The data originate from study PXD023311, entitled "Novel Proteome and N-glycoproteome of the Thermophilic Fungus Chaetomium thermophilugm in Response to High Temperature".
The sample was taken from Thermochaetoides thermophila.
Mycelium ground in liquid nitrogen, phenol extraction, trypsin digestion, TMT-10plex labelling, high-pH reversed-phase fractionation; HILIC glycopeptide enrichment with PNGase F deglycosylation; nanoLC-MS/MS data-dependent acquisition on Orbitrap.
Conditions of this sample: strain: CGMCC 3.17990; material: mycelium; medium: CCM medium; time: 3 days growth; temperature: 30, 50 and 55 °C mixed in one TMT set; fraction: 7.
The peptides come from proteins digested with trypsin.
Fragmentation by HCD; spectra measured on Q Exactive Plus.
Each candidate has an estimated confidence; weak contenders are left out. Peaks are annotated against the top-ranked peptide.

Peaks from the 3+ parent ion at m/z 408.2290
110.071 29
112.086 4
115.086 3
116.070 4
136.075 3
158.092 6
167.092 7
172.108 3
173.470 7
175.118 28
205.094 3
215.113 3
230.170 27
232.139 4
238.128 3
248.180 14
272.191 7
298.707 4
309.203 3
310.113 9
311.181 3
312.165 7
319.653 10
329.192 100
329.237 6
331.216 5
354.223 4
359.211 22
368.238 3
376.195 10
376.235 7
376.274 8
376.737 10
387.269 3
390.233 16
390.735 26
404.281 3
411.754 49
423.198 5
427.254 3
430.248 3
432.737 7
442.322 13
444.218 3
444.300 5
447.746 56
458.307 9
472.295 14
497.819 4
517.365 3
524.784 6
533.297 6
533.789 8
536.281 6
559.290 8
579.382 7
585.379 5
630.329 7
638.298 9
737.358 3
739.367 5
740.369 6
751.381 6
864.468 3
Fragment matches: 110.071: imm. H, 112.086: imm. R-NH3, 158.092: y1-NH3, 175.118: y1, 215.113: y2-NH3, 230.170: intact tag, 232.139: y2, 310.113: int(H(+57.02)D), 311.181: y3-H2O, 312.165: y3-NH3, 319.653: y5 2+, 329.192: y3, 331.216: a1, 359.211: b1, 376.195: y6 2+, 390.233: b4 2+, 423.198: int(IH(+57.02)D), 432.737: y7 2+, 444.218: y4, 444.300: a2, 447.746: b5 2+, 472.295: b2, 524.784: b7 2+, 536.281: int(IIH(+57.02)D), 585.379: b3, 638.298: y5, 751.381: y6, 864.468: y7
Best hit: (+229.16)-EIIH(+57.02)DPGR [highly likely, 90%]
Modifications: a TMT 6/10/11-plex tag on the N-terminus and carbamidomethylation on H4
Matched intensity: 61%
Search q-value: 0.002
Species: Chaetomium thermophilum
Precursor neutral mass: 1221.665 Da
Order taken from the database: none